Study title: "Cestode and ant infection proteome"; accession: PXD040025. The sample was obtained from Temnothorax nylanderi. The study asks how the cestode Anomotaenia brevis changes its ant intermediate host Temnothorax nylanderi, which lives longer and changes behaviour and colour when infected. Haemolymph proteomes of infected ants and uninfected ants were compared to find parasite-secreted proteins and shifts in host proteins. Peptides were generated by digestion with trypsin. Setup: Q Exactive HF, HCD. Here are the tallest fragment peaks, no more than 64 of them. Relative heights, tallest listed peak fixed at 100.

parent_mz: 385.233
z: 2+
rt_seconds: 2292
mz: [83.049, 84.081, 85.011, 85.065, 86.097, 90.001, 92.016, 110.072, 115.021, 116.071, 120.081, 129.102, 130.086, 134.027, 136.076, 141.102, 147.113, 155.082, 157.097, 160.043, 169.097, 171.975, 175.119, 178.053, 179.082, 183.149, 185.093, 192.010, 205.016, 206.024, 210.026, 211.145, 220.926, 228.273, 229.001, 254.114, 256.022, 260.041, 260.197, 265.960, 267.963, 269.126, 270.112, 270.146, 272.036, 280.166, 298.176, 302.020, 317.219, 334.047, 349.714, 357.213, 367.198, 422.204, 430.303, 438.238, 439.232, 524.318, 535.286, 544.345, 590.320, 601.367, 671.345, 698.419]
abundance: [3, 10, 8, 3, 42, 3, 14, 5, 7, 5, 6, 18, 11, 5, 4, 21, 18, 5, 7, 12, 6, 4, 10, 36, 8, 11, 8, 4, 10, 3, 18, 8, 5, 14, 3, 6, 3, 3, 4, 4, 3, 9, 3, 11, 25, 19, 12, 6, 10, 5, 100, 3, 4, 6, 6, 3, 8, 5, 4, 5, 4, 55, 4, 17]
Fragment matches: 147.113: y1; 260.197: y2; 317.219: y3; 430.303: y4; 544.345: y5; 601.367: y6; 698.419: y7; 349.714: y7^2+; 169.097: b2; 129.102: y1-H2O; 130.086: y1-NH3; 141.102: a2; 155.082: int. PG; 269.126: int. PGN; 439.232: int. PGNLG; 84.081: immonium K-NH3; 86.097: immonium L/I
Suggested sequence: APGNLGLK (0.99)
Chemical formula: C34H60N10O10; Theoretical neutral mass: 768.4494 Da; Intensity explained: 49%; Bond coverage: 7 of 7; Neutral mass: 768.451 Da